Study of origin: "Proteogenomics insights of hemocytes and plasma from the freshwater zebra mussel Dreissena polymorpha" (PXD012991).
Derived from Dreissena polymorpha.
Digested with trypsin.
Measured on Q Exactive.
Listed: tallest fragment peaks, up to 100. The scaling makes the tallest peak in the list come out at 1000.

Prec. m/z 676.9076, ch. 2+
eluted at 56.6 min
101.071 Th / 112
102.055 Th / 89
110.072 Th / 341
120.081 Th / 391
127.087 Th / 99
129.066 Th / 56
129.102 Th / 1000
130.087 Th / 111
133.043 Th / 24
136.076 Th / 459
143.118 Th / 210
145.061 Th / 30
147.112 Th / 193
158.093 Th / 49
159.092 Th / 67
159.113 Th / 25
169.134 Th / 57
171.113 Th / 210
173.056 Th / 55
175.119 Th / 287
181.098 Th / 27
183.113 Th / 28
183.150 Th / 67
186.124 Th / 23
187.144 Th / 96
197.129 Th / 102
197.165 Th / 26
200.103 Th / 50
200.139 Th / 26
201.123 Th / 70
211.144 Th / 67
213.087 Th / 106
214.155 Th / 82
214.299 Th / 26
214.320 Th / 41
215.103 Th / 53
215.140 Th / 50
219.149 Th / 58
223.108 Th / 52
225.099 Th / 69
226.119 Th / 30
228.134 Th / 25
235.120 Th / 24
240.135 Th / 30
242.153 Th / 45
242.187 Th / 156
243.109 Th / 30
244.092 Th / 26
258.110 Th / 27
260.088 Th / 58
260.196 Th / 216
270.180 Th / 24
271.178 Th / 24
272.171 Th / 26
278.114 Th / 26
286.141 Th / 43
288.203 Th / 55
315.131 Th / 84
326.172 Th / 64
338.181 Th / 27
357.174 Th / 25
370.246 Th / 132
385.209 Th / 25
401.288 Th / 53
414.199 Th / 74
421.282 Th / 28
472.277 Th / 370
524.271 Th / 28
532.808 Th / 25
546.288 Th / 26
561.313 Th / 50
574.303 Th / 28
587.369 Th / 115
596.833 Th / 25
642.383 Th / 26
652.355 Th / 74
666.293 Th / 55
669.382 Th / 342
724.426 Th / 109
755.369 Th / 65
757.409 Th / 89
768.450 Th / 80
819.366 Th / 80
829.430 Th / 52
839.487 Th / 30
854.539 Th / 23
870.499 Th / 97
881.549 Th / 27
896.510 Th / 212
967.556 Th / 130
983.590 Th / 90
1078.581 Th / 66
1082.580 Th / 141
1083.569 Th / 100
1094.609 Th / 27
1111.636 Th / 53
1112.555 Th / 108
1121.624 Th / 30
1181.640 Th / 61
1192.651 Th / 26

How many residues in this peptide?
A total of 12 residues.

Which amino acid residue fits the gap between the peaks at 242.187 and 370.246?
It works out to 128.059, which fits glutamine (Q) (residue mass 128.059).

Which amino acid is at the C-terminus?
K (lysine).

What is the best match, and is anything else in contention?
#1 LKQILDAVPDIK	0.90

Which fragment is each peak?
129.102 is y1-H2O | 472.277 is y4 | 260.196 is y2 | 147.112 is y1 | 242.187 is b2 | 370.246 is b3 | 101.071 is imm. Q | 130.087 is y1-NH3 | 870.499 is y8 | 983.590 is y9 | 757.409 is y7 | 1111.636 is y10 | 881.549 is b8 | 1094.609 is y10-NH3 | 642.383 is y6

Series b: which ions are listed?
b2, b3 and b8.

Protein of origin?
GMP reductase (DPMN_171587, A0A9D4DZE6), residues 113 to 124; the same sequence is also encoded elsewhere (other genes: 1).

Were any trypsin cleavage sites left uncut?
The number of missed sites is 1: after K2.

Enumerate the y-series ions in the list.
y1, y2, y4, y6, y7, y8, y9 and y10.